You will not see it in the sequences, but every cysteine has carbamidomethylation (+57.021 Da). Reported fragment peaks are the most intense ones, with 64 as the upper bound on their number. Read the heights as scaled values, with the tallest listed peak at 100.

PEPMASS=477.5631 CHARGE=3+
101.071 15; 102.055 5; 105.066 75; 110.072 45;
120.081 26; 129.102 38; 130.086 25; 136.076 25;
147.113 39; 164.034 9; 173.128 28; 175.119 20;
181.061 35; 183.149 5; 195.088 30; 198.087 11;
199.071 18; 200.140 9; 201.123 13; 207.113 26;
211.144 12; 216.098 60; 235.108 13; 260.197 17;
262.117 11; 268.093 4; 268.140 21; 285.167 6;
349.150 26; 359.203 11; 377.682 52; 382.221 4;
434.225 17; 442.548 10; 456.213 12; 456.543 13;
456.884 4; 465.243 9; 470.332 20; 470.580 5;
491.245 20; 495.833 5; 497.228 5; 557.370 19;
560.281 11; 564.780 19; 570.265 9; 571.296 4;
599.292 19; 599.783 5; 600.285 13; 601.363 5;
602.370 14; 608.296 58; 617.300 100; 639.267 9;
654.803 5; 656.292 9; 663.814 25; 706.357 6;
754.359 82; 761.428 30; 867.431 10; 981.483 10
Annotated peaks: y1+ 175.119 | y3+ 359.203 | y5+ 560.281 | y6+ 617.300 | y7+ 754.359 | y7++ 377.682 | y8++ 434.225 | y9+ 981.483 | y9++ 491.245 | y10++ 564.780 | y11++ 608.296 | b2+ 216.098 | y6-H2O+ 599.292 | y11-NH3++ 599.783 | y12-NH3++ 663.814 | b2-H2O+ 198.087 | b2-NH3+ 199.071 | internal-HG 195.088 | internal-SF-CO 207.113 | internal-SF 235.108 | internal-FN 262.117 | internal-SFN 349.150 | imm(Q) 101.071 | imm(H) 110.072 | imm(F) 120.081
Likeliest peptide: SQSFNIHGSNPSR - 0.99
Modifications: none
Bonds covered: 9 of 12
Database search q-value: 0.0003

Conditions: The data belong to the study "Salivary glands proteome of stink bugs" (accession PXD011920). Comparative proteomics of salivary glands from two phytophagous stink bugs, the invasive brown marmorated stink bug and the native southern green stink bug, to characterise salivary proteins potentially involved in plant-insect interactions. Salivary glands were dissected from mature females of each species and analysed by LC-MS/MS. Experimental condition: material: salivary glands (mature females); extract: soluble protein, trypsin digest. The enzyme used for digestion was trypsin. Acquisition instrument: Q Exactive Plus.